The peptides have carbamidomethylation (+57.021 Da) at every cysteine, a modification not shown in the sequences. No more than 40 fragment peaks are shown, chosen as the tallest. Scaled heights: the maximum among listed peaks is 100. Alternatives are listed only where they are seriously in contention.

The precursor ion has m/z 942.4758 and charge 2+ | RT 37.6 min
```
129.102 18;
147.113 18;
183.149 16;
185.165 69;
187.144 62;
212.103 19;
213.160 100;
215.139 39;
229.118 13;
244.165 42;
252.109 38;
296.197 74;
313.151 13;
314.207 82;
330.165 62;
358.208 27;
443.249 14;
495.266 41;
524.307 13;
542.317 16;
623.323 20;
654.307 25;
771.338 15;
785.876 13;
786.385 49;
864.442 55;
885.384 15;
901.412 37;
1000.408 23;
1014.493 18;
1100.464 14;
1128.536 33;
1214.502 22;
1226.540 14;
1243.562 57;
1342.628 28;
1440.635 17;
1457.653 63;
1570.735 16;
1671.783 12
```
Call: VLTIDVDNLDYQHNPK
ID confidence: 99%
Mods: none; Elemental formula: C83H130N22O28; Precursor mass error: -2.9 ppm; Intensity explained: 85%; Backbone bonds with an ion: 14 of 15; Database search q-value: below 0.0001; Residues the ladder does not order: V1-L2
Fragment annotation:
- y1, 147.11
- y2, 244.17
- y3, 358.21
- y4, 495.27
- y5, 623.32
- y6, 786.39
- y7, 901.41
- y8, 1014.49
- y9, 1128.54
- y10, 1243.56
- y11, 1342.63
- y12, 1457.65
- y13, 1570.74
- y13^2+, 785.88
- y14, 1671.78
- b2, 213.16
- b3, 314.21
- b5, 542.32
- y1-H2O, 129.10
- y10-NH3, 1226.54
- y12-NH3, 1440.64
- b3-H2O, 296.20
- b5-H2O, 524.31
- a2, 185.17
- int LT-CO, 187.14
- int NP, 212.10
- int LT, 215.14
- int ID, 229.12
- int HN, 252.11
- int TID, 330.17
- int LTID, 443.25

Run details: organism=Prevotella intermedia ATCC 25611 = DSM 20706. Conditions of this sample: strain: ATCC 25611; medium: brain-heart infusion and tryptic soy broth with hemin, vitamin K and cysteine; time: 24 h growth. The protein sample was treated with trypsin for digestion. Data acquired on Orbitrap Fusion Lumos.